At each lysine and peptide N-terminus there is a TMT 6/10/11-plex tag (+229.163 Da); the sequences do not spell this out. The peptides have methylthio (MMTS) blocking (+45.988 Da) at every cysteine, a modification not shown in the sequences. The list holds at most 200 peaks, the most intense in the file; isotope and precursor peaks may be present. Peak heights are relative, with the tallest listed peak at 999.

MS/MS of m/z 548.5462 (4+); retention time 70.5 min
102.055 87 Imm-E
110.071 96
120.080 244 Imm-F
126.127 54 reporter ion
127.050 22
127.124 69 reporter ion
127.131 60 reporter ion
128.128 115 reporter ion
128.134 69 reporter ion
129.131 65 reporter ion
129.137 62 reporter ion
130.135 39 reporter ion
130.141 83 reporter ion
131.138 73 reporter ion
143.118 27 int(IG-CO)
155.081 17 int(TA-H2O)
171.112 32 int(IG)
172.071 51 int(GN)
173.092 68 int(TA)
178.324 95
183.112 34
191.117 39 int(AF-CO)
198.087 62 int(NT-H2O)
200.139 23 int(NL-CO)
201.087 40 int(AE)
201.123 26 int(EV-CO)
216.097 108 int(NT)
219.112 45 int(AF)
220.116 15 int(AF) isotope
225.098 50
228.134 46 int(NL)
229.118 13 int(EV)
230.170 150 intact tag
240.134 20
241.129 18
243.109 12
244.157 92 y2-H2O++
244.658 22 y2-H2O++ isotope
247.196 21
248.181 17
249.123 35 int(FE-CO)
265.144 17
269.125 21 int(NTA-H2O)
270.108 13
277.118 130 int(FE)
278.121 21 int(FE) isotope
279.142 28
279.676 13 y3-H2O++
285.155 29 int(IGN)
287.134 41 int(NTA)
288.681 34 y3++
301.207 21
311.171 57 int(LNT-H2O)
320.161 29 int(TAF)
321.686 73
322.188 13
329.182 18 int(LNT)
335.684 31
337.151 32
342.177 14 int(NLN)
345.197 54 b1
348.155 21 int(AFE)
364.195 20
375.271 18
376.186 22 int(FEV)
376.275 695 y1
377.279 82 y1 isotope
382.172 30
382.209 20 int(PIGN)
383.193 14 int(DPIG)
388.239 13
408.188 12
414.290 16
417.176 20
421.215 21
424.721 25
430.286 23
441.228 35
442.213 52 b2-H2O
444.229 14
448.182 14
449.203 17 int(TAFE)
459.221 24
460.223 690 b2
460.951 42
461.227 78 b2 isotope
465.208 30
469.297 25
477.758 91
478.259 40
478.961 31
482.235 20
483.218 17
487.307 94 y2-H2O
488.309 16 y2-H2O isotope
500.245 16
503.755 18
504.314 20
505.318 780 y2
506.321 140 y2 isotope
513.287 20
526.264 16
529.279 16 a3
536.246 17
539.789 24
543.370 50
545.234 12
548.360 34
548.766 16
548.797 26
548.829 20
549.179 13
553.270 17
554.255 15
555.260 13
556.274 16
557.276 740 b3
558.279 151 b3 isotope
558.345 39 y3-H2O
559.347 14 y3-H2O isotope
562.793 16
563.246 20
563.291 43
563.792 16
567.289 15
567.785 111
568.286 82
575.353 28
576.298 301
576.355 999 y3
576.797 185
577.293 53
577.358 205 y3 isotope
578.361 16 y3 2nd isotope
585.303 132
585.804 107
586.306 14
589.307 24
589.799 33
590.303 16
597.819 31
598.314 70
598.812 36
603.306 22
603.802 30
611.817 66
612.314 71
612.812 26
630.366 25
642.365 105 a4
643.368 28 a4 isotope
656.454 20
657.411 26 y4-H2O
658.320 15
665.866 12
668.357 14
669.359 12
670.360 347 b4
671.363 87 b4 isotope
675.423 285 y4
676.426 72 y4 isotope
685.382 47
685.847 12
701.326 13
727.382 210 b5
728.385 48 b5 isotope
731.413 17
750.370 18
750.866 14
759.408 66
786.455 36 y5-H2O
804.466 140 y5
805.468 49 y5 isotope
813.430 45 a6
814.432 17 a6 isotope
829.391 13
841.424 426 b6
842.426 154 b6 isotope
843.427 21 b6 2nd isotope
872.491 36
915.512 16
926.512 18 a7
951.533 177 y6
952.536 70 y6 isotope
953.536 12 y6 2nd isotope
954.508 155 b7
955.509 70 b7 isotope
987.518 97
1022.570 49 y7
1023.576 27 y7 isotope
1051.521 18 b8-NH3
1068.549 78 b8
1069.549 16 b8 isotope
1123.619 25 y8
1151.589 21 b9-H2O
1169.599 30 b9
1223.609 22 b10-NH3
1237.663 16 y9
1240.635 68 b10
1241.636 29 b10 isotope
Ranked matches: {"DDPIGNLNTAFEVAEK": "99%"}
PTMs: only the fixed ones
Explained intensity: 74%
Bonds covered: 15 of 15
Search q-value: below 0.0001
Source protein: Alpha-actinin-3 (Actn3, O88990)
Protein positions: 212-227
Measured neutral mass: 2190.156 Da

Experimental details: Origin (species): Mus musculus. Enzyme: trypsin. The instrument was Orbitrap Fusion Lumos.